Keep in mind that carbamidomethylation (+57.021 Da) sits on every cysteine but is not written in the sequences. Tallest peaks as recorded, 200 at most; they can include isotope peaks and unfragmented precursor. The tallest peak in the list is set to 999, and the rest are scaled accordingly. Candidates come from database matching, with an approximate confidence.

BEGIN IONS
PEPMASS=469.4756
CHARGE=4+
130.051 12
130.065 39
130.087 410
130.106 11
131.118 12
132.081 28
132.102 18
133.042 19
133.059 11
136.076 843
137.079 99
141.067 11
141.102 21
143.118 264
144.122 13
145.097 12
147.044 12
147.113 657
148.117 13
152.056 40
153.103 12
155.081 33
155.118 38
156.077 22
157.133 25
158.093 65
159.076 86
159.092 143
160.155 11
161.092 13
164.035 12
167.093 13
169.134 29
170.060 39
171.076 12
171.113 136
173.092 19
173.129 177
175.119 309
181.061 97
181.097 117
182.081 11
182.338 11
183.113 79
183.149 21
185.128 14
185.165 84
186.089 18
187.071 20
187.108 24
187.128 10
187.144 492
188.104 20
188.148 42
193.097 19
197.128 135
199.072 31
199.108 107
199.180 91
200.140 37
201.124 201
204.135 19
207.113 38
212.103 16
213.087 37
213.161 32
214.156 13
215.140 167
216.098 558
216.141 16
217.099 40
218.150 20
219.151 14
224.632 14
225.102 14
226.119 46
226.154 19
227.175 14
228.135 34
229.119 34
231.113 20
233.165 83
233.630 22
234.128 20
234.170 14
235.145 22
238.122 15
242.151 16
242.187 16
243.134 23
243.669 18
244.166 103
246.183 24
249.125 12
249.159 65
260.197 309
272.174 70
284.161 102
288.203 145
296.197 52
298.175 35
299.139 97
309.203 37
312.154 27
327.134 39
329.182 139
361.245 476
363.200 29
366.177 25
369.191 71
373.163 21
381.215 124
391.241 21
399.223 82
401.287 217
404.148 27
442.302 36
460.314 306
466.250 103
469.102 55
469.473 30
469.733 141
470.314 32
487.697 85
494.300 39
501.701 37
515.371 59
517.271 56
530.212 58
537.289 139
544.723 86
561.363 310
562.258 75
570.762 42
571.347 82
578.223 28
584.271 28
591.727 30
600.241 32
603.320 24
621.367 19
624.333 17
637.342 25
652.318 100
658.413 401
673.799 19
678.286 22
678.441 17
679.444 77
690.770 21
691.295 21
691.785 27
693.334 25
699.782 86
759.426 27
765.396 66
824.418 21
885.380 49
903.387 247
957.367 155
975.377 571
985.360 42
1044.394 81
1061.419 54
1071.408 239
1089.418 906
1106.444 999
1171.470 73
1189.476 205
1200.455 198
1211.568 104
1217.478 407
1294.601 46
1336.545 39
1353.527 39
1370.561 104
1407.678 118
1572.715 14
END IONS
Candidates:
#1 SQIFSTASDNQPTVTIK plus a calcium ion in place of two protons (+37.947 Da), site not determined 90%
Organism: Mus musculus; Measured neutral mass: 1873.873 Da
Annotation: {"130.087": "y1-NH3", "141.067": "internal AS-H2O", "145.097": "internal TA-CO", "147.113": "y1", "148.117": "y1 M+1", "155.081": "internal TA-H2O", "159.076": "internal AS", "171.113": "internal PT-CO", "173.092": "internal TA", "173.129": "internal TV-CO", "181.097": "internal PT-H2O", "183.113": "internal TV-H2O", "187.144": "internal TI-CO", "188.104": "a2", "188.148": "internal TI-CO M+1", "197.128": "internal TI-H2O", "199.072": "b2-NH3", "199.108": "internal PT", "201.124": "internal TV", "214.156": "internal QI-CO", "215.140": "internal TI", "216.098": "b2", "216.141": "internal TI M+1", "217.099": "b2 M+1", "226.119": "internal QP", "242.151": "internal QI", "242.187": "y2-H2O", "260.197": "y2", "298.175": "internal PTV", "312.154": "b3-NH3", "329.182": "b3", "361.245": "y3", "399.223": "internal PTVT", "442.302": "y4-H2O", "460.314": "y4", "469.473": "prec^4", "561.363": "y5", "570.762": "y10^2", "658.413": "y6", "957.367": "b9-H2O", "975.377": "b9", "1061.419": "a10", "1071.408": "b10-H2O", "1089.418": "b10", "1189.476": "a11", "1200.455": "b11-NH3", "1211.568": "y11", "1217.478": "b11", "1294.601": "y12-H2O"}

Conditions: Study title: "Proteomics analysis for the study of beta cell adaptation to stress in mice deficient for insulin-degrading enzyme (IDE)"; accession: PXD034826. The specimen is from Mus musculus. Sample details: strain: NOD; material: pancreatic islets. Protease: trypsin. Instrument used: timsTOF. The peak lists were processed by MaxQuant, which moves fragments of known charge to their 1+ m/z.